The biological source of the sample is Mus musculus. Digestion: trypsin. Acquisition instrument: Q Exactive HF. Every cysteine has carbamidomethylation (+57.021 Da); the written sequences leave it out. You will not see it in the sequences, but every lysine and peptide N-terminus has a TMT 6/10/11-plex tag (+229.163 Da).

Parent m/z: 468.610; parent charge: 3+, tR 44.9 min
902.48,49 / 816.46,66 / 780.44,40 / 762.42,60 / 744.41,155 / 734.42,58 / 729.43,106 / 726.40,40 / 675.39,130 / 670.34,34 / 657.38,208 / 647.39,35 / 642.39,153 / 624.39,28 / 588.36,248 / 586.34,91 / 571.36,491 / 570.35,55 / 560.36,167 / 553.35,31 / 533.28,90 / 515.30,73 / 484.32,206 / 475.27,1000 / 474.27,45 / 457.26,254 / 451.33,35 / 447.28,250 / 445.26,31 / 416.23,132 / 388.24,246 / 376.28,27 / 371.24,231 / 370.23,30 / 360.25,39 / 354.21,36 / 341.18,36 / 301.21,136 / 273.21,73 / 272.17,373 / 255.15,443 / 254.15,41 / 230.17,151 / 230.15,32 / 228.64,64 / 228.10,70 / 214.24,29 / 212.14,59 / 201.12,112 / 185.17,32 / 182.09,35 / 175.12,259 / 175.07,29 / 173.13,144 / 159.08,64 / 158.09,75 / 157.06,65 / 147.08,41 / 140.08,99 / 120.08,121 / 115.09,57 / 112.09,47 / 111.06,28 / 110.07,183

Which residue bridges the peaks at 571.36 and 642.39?
gap=71.03; residue=alanine (A); residue mass=71.04

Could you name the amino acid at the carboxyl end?
R, arginine.

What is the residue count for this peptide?
A total of 12 residues.

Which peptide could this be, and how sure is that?
ASSLSSASLVPR
Match confidence: near certain

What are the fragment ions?
475.27 [b3] | 571.36 [y5] | 255.15 [y2-NH3] | 272.17 [y2] | 175.12 [y1] | 457.26 [b3-H2O] | 447.28 [a3] | 588.36 [b4] | 388.24 [b2] | 371.24 [y3] | 657.38 [b5-H2O] | 484.32 [y4] | 560.36 [a4] | 744.41 [b6-H2O] | 642.39 [y6] | 230.17 [whole tag] | 173.13 [internal SL-CO] | 301.21 [b1] | 675.39 [b5] | 201.12 [internal SL] | 729.43 [y7] | 158.09 [y1-NH3] | 273.21 [a1] | 816.46 [y8] | 157.06 [internal SS-H2O] | 159.08 [internal SA] | 762.42 [b6] | 734.42 [a6] | 570.35 [b4-H2O] | 902.48 [b8-H2O] | 112.09 [immonium R-NH3] | 147.08 [internal SS-CO] | 360.25 [a2] | 354.21 [y3-NH3] | 647.39 [a5] | 553.35 [y5-H2O] | 370.23 [b2-H2O] | 175.07 [internal SS] | 624.39 [y6-H2O]

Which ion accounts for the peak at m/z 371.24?
The identity of the m/z 371.24 peak is y3: the last 3 residues (VPR), charge 1+.